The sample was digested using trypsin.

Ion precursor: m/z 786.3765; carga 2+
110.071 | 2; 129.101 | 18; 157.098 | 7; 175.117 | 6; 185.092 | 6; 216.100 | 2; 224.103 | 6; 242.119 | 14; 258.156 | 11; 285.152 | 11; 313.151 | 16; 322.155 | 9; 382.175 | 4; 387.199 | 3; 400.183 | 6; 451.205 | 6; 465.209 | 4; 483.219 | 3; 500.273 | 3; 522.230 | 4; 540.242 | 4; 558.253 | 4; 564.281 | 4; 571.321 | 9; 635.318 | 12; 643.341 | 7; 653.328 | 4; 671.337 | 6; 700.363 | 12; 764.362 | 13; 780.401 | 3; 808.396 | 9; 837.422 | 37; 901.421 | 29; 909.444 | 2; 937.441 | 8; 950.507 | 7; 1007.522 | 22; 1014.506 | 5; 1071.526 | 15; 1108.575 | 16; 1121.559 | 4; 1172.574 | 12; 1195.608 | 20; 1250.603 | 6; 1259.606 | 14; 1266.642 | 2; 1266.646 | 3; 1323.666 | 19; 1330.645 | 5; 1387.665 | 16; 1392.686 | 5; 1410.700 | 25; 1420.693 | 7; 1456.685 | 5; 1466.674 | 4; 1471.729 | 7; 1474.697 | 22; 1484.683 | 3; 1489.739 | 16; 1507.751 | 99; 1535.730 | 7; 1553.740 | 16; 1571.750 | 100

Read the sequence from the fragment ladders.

The precursor ion (m/z 786.3765, charge 2+) has a neutral mass of 1570.738 Da.

y-ion series, C-terminus onward, starting at 19.018 (water plus a proton):
y1 175.117: +156.099 = R
y2 322.155: +147.038 = M(+15.99)
y4 564.281: +242.126 = a gap consistent with E + L/I, or K + N
y5 635.318: +71.037 = A
y6 764.362: +129.044 = E
y7 901.421: +137.059 = H
y8 1014.506: +113.085 = L/I
y9 1071.526: +57.020 = G
y10 1172.574: +101.048 = T
y11 1259.606: +87.032 = S
y12 1330.645: +71.039 = A
y13 1387.665: +57.020 = G
y14 1474.697: +87.032 = S
From the final y ion to the whole peptide (MH+): 97.05 = P

b ions, from the N-terminus, starting at a proton (1.007):
b2 185.092: +184.085 = a gap consistent with P + S
b(n) 313.151: +128.059 = a gap consistent with Q, or A + G
b(n) 400.183: +87.032 = S
b(n) 558.253: +158.070 = a gap consistent with A + S, or G + T
b(n) 671.337: +113.084 = L/I
b(n) 808.396: +137.059 = H
b(n) 937.441: +129.045 = E
b(n) 1121.559: +184.118 = a gap consistent with A + L/I
b(n) 1250.603: +129.044 = E
Between the last b ion and the whole peptide (MH+ - H2O): 303.13 = a gap consistent with M(+15.99) + R

Given the precursor mass, the b ion at 1121.559 and the y ion at 564.281 break bonds that are 113.09 apart: L/I

The matched peptide is PSGASTGIHEALEM(+15.99)R, calculated mass 1570.741 Da. These steps cannot tell L from I.

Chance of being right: 99%
Fragment annotation: prec (1571.750); y7-CH4SO (837.422); y7 (901.421); y14-CH4SO (1410.700); y9-CH4SO (1007.522); y14 (1474.697); y11-CH4SO (1195.608); y13-CH4SO (1323.666); b4 (313.151); y13 (1387.665); y10-CH4SO (1108.575); y9 (1071.526); y11 (1259.606); y6 (764.362); y6-CH4SO (700.363); y5 (635.318); y10 (1172.574); y2-CH4SO (258.156); y5-CH4SO (571.321); b9 (808.396); y2 (322.155); b10 (937.441); a8 (643.341); y8-CH4SO (950.507); a2 (157.098); b8 (671.337); b2 (185.092); b3-H2O (224.103); b13 (1250.603); y1 (175.117); b5 (400.183); y12 (1330.645); y14-H2O (1456.685); y8 (1014.506); b7-H2O (540.242); b7 (558.253); b8-H2O (653.328); b5-H2O (382.175); b12 (1121.559); y4 (564.281); a9 (780.401); b6-H2O (483.219); y12-CH4SO (1266.646); y3-CH4SO (387.199); internal SGA (216.100); Imm-H (110.071); a10 (909.444)